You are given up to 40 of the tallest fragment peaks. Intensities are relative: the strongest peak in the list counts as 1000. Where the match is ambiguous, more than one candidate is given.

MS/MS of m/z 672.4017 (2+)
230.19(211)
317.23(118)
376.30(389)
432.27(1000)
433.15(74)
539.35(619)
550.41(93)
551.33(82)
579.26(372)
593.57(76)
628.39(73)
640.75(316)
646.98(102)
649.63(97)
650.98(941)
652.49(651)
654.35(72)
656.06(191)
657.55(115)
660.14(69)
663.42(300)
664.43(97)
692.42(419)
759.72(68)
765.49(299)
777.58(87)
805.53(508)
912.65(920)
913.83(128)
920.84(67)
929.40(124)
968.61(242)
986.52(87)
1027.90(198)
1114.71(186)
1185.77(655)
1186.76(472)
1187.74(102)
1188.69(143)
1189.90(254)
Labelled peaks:
b(2)+ 432.27
y(5)+ 912.65
y(3)+ 652.49
y(2)+ 539.35
b(5)+ 805.53
b(4)+ 692.42
y(1)+ 376.30
b(3)+ 579.26
prec-H2O++ 663.42
y(4)+ 765.49
b(6)+ 968.61
y(5)+ isotope 913.83
b(1)+ 317.23
b(2)+ isotope 433.15
Candidates, best first: {"[+229.1629]-SDFLLYK[+229.1629]": 0.99}
Mods: a TMT 6/10/11-plex tag on the N-terminus and a TMT 6/10/11-plex tag on K7
Elemental formula: C59[13C]8H104N10[15N]2O16
Calculated mass: 1342.7902 Da
Cleavages seen: 6 of 6
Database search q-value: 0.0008
Protein match: Cathepsin B (CTSB, P07858)
Position in protein: 257-263
Protein's organism: Homo sapiens
Cleavage: one end was not made by the enzyme
Residues the ladder does not order: none

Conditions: Biological source: Homo sapiens. Sample conditions: material: bronchoalveolar lavage fluid supernatant; mixed groups: active TB pretreatment and end of treatment in one TMT set; extract: albumin and IgG depleted, C18 StageTip fractionated peptides; fraction: fraction 8. Enzymatic digestion was performed using trypsin. Instrument: Orbitrap Fusion Lumos; fragmentation: CID. Fragments were measured at unit resolution, so match them within 0.5 m/z.